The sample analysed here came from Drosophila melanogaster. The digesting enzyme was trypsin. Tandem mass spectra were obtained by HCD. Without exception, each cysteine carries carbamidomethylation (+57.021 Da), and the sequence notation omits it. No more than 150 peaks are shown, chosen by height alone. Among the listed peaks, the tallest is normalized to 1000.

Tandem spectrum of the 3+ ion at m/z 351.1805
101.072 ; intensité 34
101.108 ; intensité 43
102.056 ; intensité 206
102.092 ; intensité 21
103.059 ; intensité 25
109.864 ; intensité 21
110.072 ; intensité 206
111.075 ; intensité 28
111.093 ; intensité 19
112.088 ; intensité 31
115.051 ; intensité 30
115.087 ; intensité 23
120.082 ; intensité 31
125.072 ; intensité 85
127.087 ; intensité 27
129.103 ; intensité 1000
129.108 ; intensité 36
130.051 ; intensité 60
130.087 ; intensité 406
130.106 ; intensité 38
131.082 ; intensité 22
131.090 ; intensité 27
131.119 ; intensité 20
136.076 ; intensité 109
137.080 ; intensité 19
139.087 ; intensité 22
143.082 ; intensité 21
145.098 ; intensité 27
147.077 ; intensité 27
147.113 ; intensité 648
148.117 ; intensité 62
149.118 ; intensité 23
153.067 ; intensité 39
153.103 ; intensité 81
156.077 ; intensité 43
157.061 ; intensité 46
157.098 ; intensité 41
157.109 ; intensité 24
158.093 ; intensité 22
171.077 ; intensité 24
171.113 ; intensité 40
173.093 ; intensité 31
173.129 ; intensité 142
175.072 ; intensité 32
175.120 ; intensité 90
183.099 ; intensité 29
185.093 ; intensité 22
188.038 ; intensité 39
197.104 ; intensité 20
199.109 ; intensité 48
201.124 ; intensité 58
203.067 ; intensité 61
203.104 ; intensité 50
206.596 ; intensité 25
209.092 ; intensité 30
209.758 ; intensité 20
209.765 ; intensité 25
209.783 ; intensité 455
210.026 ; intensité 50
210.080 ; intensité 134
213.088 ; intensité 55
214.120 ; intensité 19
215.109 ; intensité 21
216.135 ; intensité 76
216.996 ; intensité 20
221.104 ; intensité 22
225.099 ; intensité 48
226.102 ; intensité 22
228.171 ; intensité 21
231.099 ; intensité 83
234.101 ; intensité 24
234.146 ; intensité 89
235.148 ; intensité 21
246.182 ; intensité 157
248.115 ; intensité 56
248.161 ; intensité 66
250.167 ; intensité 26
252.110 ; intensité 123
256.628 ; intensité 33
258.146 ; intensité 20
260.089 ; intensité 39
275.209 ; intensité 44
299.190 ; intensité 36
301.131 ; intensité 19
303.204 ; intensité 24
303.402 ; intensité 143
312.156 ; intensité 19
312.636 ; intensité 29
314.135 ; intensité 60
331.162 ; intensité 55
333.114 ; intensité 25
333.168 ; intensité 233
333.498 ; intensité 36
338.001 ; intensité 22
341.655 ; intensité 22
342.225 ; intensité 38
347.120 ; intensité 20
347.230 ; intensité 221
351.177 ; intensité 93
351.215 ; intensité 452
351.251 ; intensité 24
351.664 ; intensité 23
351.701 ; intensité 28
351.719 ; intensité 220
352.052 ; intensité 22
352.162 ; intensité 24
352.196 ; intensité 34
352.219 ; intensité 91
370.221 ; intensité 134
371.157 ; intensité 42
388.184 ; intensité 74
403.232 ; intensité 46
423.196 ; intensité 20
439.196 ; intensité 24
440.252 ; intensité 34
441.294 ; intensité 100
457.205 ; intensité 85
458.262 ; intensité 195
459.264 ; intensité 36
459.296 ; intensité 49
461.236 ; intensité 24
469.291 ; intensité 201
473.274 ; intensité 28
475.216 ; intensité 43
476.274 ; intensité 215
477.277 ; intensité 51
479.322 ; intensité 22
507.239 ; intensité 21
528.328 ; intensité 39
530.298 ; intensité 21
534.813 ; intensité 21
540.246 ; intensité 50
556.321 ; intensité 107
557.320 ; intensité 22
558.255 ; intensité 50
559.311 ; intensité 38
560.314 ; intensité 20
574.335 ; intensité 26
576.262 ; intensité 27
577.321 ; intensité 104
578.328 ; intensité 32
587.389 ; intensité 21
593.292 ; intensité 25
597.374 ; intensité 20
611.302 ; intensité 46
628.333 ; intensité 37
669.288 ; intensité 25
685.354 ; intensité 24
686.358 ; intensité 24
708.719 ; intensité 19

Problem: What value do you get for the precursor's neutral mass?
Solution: Applying (m/z − 1.00728) × 3 yields 1050.520 Da.

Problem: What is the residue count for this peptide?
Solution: A total of 10 residues.

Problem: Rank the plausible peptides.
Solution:
* KSDGSTETVK 0.99

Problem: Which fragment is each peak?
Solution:
147.113 → y1
246.182 → y2
347.230 → y3
476.274 → y4
577.321 → y5
216.135 → b2
331.162 → b3
388.184 → b4
475.216 → b5
576.262 → b6
129.103 → y1-H2O
130.087 → y1-NH3
228.171 → y2-H2O
458.262 → y4-H2O
559.311 → y5-H2O
199.109 → b2-NH3
314.135 → b3-NH3
371.157 → b4-NH3
457.205 → b5-H2O
558.255 → b6-H2O
101.108 → a1
260.089 → internal SDG
347.120 → internal SDGS
102.056 → immonium E
103.059 → immonium E isotope
131.090 → y1-NH3 isotope
148.117 → y1 isotope
459.264 → y4-H2O isotope
477.277 → y4 isotope
560.314 → y5-H2O isotope
578.328 → y5 isotope

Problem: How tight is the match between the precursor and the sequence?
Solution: The calculated m/z equals 351.1804; accordingly, the error equals +0.3 ppm.

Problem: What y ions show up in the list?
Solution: y1, y2, y3, y4 and y5.